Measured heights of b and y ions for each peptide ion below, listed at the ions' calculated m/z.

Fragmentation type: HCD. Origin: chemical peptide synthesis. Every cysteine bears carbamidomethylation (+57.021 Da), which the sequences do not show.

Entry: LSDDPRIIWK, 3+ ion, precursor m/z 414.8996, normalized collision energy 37
147.113	64% = y1+
201.123	25% = b2+
333.192	38% = y2+
406.761	100% = y6++
431.177	5% = b4+
446.276	3% = y3+
559.360	3% = y4+
565.304	4% = y9++
684.331	13% = b6+
715.461	4% = y5+
797.415	18% = b7+
812.514	27% = y6+

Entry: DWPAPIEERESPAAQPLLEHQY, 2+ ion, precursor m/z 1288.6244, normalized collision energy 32
182.081	4% = y1+
302.114	51% = b2+
310.140	21% = y2+
399.166	19% = b3+
447.199	100% = y3+
470.203	11% = b4+
576.241	32% = y4+
689.325	34% = y5+
802.409	6% = y6+
839.397	5% = b15++
884.437	8% = y15++
899.462	90% = y7+
948.958	9% = y16++
1027.521	5% = y8+
1054.026	43% = y18++
1065.529	7% = b19++
1089.545	8% = y19++
1094.526	5% = b9+
1098.558	6% = y9+
1134.058	18% = b20++
1138.071	74% = y20++
1198.088	25% = b21++
1231.111	61% = y21++
1266.648	11% = y11+

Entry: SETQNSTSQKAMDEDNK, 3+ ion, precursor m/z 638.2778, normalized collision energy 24
147.113	3% = y1+
217.082	28% = b2+
261.156	6% = y2+
318.130	5% = b3+
446.188	1% = b4+
505.225	3% = y4+
583.261	5% = y10++
620.252	7% = y5+
633.785	7% = y11++
677.301	15% = y12++
734.323	33% = y13++
751.293	4% = y6+
798.352	24% = y14++
822.330	5% = y7+
826.839	3% = b15++
848.876	100% = y15++
913.397	3% = y16++

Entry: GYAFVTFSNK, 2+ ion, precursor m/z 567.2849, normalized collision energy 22
147.113	2% = y1+
221.092	85% = b2+
261.156	5% = y2+
292.129	82% = b3+
348.188	13% = y3+
348.190	13% = y6++
421.724	9% = y7++
439.198	26% = b4+
457.243	18% = y8++
495.256	22% = y4+
538.266	22% = b5+
538.774	4% = y9++
596.304	90% = y5+
639.314	7% = b6+
695.372	98% = y6+
786.382	3% = b7+
842.441	97% = y7+
873.414	1% = b8+
913.478	100% = y8+

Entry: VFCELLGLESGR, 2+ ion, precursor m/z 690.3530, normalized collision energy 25
175.119	1% = y1+
232.140	4% = y2+
247.144	16% = b2+
319.172	12% = y3+
407.175	14% = b3+
422.748	1% = y8++
448.215	19% = y4+
536.217	12% = b4+
561.299	12% = y5+
567.285	29% = y10++
618.321	100% = y6+
640.819	9% = y11++
649.301	18% = b5+
731.405	48% = y7+
762.385	13% = b6+
819.407	4% = b7+
844.489	22% = y8+
932.491	3% = b8+
973.531	18% = y9+
1061.534	1% = b9+
1133.562	28% = y10+
1148.566	1% = b10+
1280.630	1% = y11+

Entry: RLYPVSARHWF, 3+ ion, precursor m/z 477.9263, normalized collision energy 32
166.086	49% = y1+
265.658	5% = b4++
270.192	9% = b2+
352.166	4% = y2+
402.201	2% = y6++
433.256	100% = b3+
472.277	55% = b8++
489.224	3% = y3+
540.807	53% = b9++
629.377	6% = b5+
633.846	8% = b10++
645.326	3% = y4+
803.395	53% = y6+
902.463	6% = y7+
943.547	8% = b8+
999.516	4% = y8+

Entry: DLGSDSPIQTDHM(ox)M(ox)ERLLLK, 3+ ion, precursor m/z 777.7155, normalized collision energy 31
147.113	14% = y1+
229.118	97% = b2+
260.197	6% = y2+
286.140	41% = b3+
373.172	14% = b4+
486.365	3% = y4+
488.199	6% = b5+
575.231	8% = b6+
601.823	8% = y9++
642.466	5% = y5+
659.336	6% = y10++
709.860	13% = y11++
773.889	20% = y12++
830.431	10% = y13++
878.958	70% = y14++
918.544	3% = y7+
922.474	49% = y15++
979.987	40% = y16++
1023.503	22% = y17++
1052.014	100% = y18++
1202.638	11% = y9+
1418.713	3% = y11+

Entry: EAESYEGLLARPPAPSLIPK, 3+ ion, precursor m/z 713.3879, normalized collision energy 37
147.113	17% = y1+
201.087	15% = b2+
244.166	100% = y2+
330.130	4% = b3+
357.250	4% = y3+
417.162	1% = b4+
460.284	1% = y9++
573.853	1% = y11++
630.395	3% = y12++
654.419	2% = y6+
715.448	6% = y14++
779.969	3% = y15++
861.501	1% = y16++
891.457	1% = b17++
905.017	1% = y17++
919.561	4% = y9+
1075.662	1% = y10+
1146.699	3% = y11+
1259.783	2% = y12+

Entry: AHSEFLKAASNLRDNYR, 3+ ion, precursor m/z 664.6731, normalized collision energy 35
175.119	17% = y1+
209.103	93% = b2+
296.135	13% = b3+
338.182	4% = y2+
418.722	1% = y6++
425.178	5% = b4+
452.225	24% = y3+
475.744	1% = y7++
519.260	1% = y8++
554.778	4% = y9++
567.252	6% = y4+
572.246	4% = b5+
590.297	15% = y10++
635.333	15% = b12++
654.344	25% = y11++
685.330	1% = b6+
710.886	21% = y12++
784.421	29% = y13++
836.437	1% = y6+
848.942	29% = y14++
884.462	11% = b8+
892.458	100% = y15++
1037.512	1% = y8+
1108.549	1% = y9+
1179.587	2% = y10+
1307.682	1% = y11+

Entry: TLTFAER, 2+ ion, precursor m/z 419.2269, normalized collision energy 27
175.119	8% = y1+
215.139	22% = b2+
261.637	2% = y4++
304.162	2% = y2+
312.161	1% = y5++
316.187	3% = b3+
368.703	1% = y6++
375.199	14% = y3+
522.267	23% = y4+
623.315	100% = y5+
736.399	2% = y6+

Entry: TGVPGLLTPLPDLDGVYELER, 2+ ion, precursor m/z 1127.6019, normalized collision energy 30
175.119	6% = y1+
525.303	18% = b6+
638.387	10% = b7+
653.320	6% = y11++
739.435	23% = b8+
865.441	30% = y7+
865.454	30% = y15++
999.033	38% = y18++
1093.552	12% = y9+
1305.632	36% = y11+
1418.716	7% = y12+
1515.769	100% = y13+
1616.817	26% = y14+
1729.901	15% = y15+

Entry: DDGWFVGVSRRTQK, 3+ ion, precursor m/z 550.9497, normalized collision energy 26
147.113	5% = y1+
231.061	19% = b2+
288.083	7% = b3+
388.230	1% = y6++
437.764	1% = y7++
466.275	14% = y8++
474.162	6% = b4+
515.809	24% = y9++
589.344	100% = y10++
621.230	1% = b5+
682.383	21% = y11++
710.894	66% = y12++
752.868	1% = b13++
768.408	4% = y13++

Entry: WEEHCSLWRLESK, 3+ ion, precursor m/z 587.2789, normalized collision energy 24
147.113	9% = y1+
234.145	57% = y2+
316.129	24% = b2+
445.172	3% = b3+
589.803	14% = y9++
658.332	34% = y10++
722.854	100% = y11++
763.846	83% = b11++
787.375	50% = y12++
807.362	20% = b12++
818.452	2% = y6+